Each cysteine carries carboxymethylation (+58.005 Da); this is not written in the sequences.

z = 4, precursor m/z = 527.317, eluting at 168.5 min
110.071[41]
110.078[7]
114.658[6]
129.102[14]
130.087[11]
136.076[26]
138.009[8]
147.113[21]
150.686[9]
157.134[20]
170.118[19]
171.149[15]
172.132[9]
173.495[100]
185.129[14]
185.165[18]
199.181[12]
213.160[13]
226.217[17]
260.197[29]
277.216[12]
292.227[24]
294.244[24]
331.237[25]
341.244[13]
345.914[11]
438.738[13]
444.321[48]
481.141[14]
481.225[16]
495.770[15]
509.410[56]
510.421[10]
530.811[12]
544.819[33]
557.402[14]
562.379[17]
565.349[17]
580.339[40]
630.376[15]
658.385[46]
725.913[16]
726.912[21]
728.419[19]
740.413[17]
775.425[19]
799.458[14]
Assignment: VLLHVLFEHAVGYALLALK
Assignment confidence: 0.99
Modifications: none
Intensity explained: 45%
Cleavages seen: 10 of 18
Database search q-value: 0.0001
Protein: Nucleolar protein 56 (NOP56, O00567)
Protein positions: 2-20
Organism: Homo sapiens
Neutral mass: 2105.239 Da
Marked peaks:
immonium H: 110.071
y1-H2O: 129.102
y1-NH3: 130.087
immonium Y: 136.076
y1: 147.113
int(AL-CO): 157.134
int(AL): 185.129
a2: 185.165
b2: 213.160
y2: 260.197
y3: 331.237
y4: 444.321
b9 2+: 544.819
y5: 557.402
b5: 562.379
b10 2+: 580.339
b12 2+: 658.385
b14 2+: 775.425

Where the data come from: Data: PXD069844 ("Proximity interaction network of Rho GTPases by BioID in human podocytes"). The material is from Homo sapiens. Sample details: material: immortalized podocytes, streptavidin pulldown. Protease used: trypsin. Acquired on Orbitrap Fusion.